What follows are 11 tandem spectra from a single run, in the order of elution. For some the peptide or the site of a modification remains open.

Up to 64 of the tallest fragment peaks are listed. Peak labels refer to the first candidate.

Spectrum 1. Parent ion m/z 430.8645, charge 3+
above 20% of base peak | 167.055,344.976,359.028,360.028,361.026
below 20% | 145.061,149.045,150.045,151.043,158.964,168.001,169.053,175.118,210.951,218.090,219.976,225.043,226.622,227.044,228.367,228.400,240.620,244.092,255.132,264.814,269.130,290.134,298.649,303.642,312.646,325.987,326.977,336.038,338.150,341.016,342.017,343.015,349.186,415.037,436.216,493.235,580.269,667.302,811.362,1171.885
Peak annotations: y1 +R 175.118 | y3 +SS 349.186 | y4 +S 436.216 | y5 +G 493.235 | y6 +S 580.269 | y7 +S 667.302 | y9 +GS 811.362 | b4^2 240.620 | b5^2 +G 269.130 | b6^2 +S 312.646 | b6-H2O^2 303.642
Proposed peptide: GERHGSSSGSSSR
Assignment confidence: probable
Protein's organism: Homo sapiens
Measured neutral mass: 1289.572 Da

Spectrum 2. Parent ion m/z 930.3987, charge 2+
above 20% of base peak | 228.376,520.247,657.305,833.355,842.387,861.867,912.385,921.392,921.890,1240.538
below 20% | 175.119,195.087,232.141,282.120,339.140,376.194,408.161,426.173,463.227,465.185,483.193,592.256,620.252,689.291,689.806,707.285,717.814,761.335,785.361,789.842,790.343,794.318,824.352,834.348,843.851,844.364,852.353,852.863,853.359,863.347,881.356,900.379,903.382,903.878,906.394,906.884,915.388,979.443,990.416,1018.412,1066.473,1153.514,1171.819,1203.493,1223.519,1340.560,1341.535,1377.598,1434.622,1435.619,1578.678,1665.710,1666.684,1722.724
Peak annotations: y1 +R 175.119 | y2 +G 232.141 | y4 +GS 376.194 | y5 +S 463.227 | y6 +G 520.247 | y7 +H 657.305 | y8 +Q 785.361 | y9 +G 842.387 | y10 +H 979.443 | y11 +S 1066.473 | y12 +S 1153.514 | y13 +S 1240.538 | y14 +H 1377.598 | y15 +G 1434.622 | y15^2 717.814 | y16^2 +S 761.335 | y17 +G 1578.678 | y17^2 789.842 | y18 +S 1665.710 | y18^2 833.355 | y19 +G 1722.724 | y19^2 861.867 | b2 +HG 195.087 | b3 +S 282.120 | b4 +G 339.140 | b5 +S 426.173 | b6 +G 483.193 | b7 +H 620.252 | b8 +S 707.285 | b9 +S 794.318 | b10 +S 881.356 | b11 +H 1018.412 | b13 +GQ 1203.493 | b14 +H 1340.560 | y13-NH3 1223.519 | y18-H2O^2 824.352 | y19-H2O^2 852.863 | y19-NH3^2 853.359 | b5-H2O 408.161 | b6-H2O 465.185 | b10-H2O 863.347 | a7 592.256 | a11 990.416 | parent-H2O^2 921.392 | parent-NH3^2 921.890 | y17^2 13C 790.343 | y15 13C 1435.619
Proposed peptide: HGSGSGHSSSHGQHGSGSGR
Assignment confidence: confident
Protein's organism: Homo sapiens
Measured neutral mass: 1858.783 Da

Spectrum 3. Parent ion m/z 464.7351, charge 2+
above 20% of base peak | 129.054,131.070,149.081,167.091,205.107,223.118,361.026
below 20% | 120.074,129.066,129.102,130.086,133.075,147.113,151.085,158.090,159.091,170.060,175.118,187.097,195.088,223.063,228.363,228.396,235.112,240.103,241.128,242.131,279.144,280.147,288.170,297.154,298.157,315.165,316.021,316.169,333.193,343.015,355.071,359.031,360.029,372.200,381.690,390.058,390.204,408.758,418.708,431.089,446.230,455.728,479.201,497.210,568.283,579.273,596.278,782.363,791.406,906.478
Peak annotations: y1 +K 147.113 | y2 +W 333.193 | y7 791.406 | b2 +HG 195.088 | b5 +SSQ 497.210 | b6 +V 596.278 | b7 +W 782.363 | y1-H2O 129.102 | y1-NH3 130.086 | y2-NH3 316.169 | b5-H2O 479.201 | b5-H2O^2 240.103 | a2 167.091 | a6 568.283 | parent-H2O^2 455.728 | int SQV-H2O 297.154 | int SQV 315.165 | W immonium 159.091
Proposed peptide: HGSSQVWK
Assignment confidence: likely
Measured neutral mass: 927.456 Da

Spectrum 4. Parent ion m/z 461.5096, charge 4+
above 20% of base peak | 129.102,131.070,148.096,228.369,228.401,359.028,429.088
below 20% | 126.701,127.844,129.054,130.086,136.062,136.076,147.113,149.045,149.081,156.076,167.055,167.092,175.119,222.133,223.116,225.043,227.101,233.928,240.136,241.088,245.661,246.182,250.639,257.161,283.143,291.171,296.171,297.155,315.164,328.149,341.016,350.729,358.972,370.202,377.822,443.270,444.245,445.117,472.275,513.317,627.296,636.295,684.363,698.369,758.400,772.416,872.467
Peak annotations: y1 +K 147.113 | y2 +V 246.182 | y4 +PE 472.275 | y8 872.467 | b4 444.245 | b7 +EKA 772.416 | y1-H2O 129.102 | y1-NH3 130.086 | y7-NH3 758.400 | b2-H2O 240.136 | b3-NH3 328.149 | b6-NH3 684.363
Proposed peptide: KESVEKAAKPTTTPEVK
Assignment confidence: probable
Protein's organism: Homo sapiens
Measured neutral mass: 1842.009 Da

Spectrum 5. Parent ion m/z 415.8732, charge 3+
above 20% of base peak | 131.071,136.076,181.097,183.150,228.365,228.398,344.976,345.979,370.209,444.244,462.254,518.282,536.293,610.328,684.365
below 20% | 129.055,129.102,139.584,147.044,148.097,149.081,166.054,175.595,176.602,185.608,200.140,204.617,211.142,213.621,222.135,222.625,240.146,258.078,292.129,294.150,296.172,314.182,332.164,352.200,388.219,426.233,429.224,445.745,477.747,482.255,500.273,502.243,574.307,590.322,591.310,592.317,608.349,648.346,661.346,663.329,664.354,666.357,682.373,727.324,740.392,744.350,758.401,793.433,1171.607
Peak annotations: y1 +M(ox) 166.054 | y2 +K 294.150 | y4 +HA 502.243 | y6 +QN 744.350 | y7^2 +L 429.224 | y8^2 +P 477.747 | b2 +YQ 292.129 | y6-NH3 727.324 | y7-CH4SO 793.433 | y8-CH4SO^2 445.745 | Y immonium 136.076
Proposed peptide: YQPLQNHAKM(ox)
Assignment confidence: confident
Protein's organism: Homo sapiens
Measured neutral mass: 1244.598 Da

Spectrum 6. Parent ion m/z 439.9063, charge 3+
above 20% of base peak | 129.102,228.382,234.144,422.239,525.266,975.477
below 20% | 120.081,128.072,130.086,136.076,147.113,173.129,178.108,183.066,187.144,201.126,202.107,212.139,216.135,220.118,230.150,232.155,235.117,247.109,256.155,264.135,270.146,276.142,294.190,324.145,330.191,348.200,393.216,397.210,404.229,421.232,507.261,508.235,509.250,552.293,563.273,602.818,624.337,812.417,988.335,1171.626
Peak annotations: y1 +K 147.113 | y2 +S 234.144 | y3 +Y 397.210 | y4 +Q 525.266 | y5 +V 624.337 | y7 +ST 812.417 | y8 +Y 975.477 | y9^2 +K 552.293 | y10^2 +T 602.818 | y1-H2O 129.102 | y1-NH3 130.086 | y2-H2O 216.135 | y4-H2O 507.261 | y4-NH3 508.235 | a2 187.144 | int TKY 393.216 | Y immonium 136.076
Proposed peptide: ITKYSTVQYSK
Assignment confidence: confident
Measured neutral mass: 1316.697 Da

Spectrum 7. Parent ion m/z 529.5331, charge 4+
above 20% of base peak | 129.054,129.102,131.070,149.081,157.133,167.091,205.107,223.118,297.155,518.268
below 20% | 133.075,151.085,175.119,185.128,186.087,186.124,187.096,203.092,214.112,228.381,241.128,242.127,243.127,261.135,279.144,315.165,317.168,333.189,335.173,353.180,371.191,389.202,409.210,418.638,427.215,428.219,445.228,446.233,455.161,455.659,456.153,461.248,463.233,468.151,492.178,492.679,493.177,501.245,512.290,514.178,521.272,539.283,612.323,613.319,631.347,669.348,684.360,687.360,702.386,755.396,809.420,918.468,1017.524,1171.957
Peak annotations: y1 +R 175.119 | y3 +GT 333.189 | y4 +Q 461.248 | y5 +G 518.268 | y6 +L 631.347 | y7 +A 702.386 | y9 +SE 918.468 | y10 +V 1017.524 | b2 +AI 185.128 | b8 684.360 | b9 +A 755.396 | y5-NH3 501.245 | b10-NH3 809.420 | a2 157.133
Proposed peptide: AIGKEAGGAAGSKVSEALGQGTR
Assignment confidence: confident
Protein's organism: Homo sapiens
Measured neutral mass: 2114.103 Da

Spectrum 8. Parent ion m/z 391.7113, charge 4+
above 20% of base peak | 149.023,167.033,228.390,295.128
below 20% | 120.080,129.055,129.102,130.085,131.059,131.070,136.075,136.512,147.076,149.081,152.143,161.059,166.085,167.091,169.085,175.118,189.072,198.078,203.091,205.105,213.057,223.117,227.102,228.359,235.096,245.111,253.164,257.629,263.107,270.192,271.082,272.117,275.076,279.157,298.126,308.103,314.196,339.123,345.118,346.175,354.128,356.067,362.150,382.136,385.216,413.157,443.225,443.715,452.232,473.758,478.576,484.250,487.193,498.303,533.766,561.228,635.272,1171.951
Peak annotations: y1 +R 175.118 | y7^2 452.232 | y8^2 +Y 533.766 | y11^3 +RID 484.250 | b2 +LR 270.192 | b4 +ID 498.303 | b7^2 +YER 473.758 | y7-H2O^2 443.225 | b2-NH3 253.164 | Y immonium 136.075
Proposed peptide: LRIDYERVSQER
Assignment confidence: probable
Measured neutral mass: 1562.816 Da

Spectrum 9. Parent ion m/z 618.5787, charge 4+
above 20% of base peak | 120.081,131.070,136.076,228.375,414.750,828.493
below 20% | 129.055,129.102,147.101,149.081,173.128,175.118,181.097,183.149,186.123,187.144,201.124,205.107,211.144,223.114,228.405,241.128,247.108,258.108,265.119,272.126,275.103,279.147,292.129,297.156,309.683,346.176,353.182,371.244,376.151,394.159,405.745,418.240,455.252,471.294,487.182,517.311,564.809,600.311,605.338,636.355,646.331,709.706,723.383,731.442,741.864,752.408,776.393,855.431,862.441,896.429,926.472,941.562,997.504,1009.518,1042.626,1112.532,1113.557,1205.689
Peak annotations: y1 +R 175.118 | y3 +KD 418.240 | y4 +V 517.311 | y5^2 +T 309.683 | y6 +I 731.442 | y7 +P 828.493 | y7^2 414.750 | y8^2 +I 471.294 | y9 +T 1042.626 | y10 +Y 1205.689 | y16^2 926.472 | b2 +LS 201.124 | b8 862.441 | b9 +F 1009.518 | y7-H2O^2 405.745 | y12-NH3^2 723.383 | b3-H2O 346.176 | a2 173.128 | int IP-CO 183.149 | int IP 211.144 | int YT-H2O 247.108 | int QE 258.108 | int YT 265.119 | int YQ 292.129 | int EYT-H2O 376.151 | int EYT 394.159 | F immonium 120.081 | Y immonium 136.076
Proposed peptide: LSYQKNAGFQEYTIPITVKDR
Assignment confidence: confident
Protein's organism: Homo sapiens
Measured neutral mass: 2470.286 Da

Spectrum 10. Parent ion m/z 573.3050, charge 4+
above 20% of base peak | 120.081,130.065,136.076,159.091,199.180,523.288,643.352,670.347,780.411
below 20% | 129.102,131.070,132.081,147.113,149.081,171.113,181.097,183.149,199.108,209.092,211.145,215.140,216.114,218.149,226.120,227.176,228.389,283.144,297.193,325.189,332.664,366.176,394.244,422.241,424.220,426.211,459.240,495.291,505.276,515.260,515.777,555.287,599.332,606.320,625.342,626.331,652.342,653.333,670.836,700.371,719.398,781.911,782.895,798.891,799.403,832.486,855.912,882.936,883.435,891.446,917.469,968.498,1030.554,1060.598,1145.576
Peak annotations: y1 +K 147.113 | y5 606.320 | y6 +L 719.398 | y7 +I 832.486 | y9 +DL 1060.598 | y10^2 +H 599.332 | y13^2 +YTT 781.911 | b2 +IL 227.176 | b8 891.446 | y1-H2O 129.102 | a2 199.180 | int HDL 366.176 | Y immonium 136.076
Proposed peptide: ILEDGSIYTTHDLILSSERK
Assignment confidence: probable
Protein's organism: Homo sapiens
Measured neutral mass: 2289.191 Da

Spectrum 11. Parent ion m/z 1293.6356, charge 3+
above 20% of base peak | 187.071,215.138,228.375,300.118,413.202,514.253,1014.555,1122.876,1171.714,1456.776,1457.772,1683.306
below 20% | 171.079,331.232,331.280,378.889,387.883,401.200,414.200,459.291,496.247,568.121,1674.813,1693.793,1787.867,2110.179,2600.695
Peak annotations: y3 +ALK 331.232 | y5 +GA 459.291 | y10 1014.555 | y15 1456.776 | y18 +DTD 1787.867 | y32^2 1683.306 | b2 +(ac)-AG 171.079 | b3 +E 300.118 | b4 +L 413.202 | b5 +T 514.253 | y32-NH3^2 1674.813 | b5-H2O 496.247 | int GE 187.071 | int LT 215.138 | int GELT 401.200 | y15 13C 1457.772
Proposed peptide: (ac)-AGELTPEEEAQYKKAFSAVDTDGNGTINAQELGAALK
Assignment confidence: probable
Protein's organism: Homo sapiens
Measured neutral mass: 3877.885 Da

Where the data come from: Organisms in this study: Homo sapiens and Mus musculus. Sample conditions: material: differentiated dopaminergic neurons. The digestion used trypsin. Precursors were fragmented using HCD; instrument: Orbitrap Exploris 480.